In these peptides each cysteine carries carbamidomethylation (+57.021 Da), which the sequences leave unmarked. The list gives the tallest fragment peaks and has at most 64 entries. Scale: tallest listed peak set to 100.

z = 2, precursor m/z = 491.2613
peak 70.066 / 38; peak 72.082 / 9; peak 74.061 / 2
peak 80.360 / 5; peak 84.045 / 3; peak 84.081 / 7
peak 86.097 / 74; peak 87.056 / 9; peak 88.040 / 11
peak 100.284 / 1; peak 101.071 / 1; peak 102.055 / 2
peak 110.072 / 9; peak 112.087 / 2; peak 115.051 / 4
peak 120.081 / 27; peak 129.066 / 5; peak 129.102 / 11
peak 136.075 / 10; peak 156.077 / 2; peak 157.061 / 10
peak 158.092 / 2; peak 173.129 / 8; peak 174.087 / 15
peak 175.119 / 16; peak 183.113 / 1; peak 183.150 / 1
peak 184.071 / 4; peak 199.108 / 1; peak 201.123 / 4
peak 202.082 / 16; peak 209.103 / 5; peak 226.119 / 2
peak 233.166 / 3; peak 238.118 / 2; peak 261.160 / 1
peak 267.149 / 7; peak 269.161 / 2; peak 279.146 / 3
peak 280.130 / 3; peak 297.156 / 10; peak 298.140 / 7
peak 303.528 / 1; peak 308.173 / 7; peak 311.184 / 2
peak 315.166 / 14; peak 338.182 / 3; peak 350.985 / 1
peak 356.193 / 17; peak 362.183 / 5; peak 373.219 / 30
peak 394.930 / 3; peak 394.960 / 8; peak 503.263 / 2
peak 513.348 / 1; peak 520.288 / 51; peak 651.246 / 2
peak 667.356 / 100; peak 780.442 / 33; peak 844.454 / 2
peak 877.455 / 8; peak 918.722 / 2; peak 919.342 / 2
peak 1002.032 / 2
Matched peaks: 175.119 y1 +R, 373.219 y3 +PT, 520.288 y4 +F, 667.356 y5 +F, 780.442 y6 +L, 202.082 b2 +NS, 315.166 b3 +L, 158.092 y1-NH3, 356.193 y3-NH3, 503.263 y4-NH3, 184.071 b2-H2O, 297.156 b3-H2O, 298.140 b3-NH3, 87.056 a1, 174.087 a2, 173.129 int(SL-CO), 183.113 int(SL-H2O), 199.108 int(PT), 201.123 int(SL), 233.166 int(LF-CO), 261.160 int(LF), 70.066 Imm-P, 74.061 Imm-T, 86.097 Imm-L/I, 112.087 Imm-R-NH3, 120.081 Imm-F
Assignment: NSLFFPTR [99%]
PTMs: none; Mass error: +0.1 ppm; Backbone bonds with an ion: 5 of 7; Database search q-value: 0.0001; Source protein: Anion exchange protein (G4VMR3); Measured neutral mass: 980.508 Da

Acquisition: Taxonomy: Schistosoma mansoni. Conditions of this sample: material: esophageal fragment; time: adult, 45 days after mouse infection. Proteins were subjected to digestion with trypsin.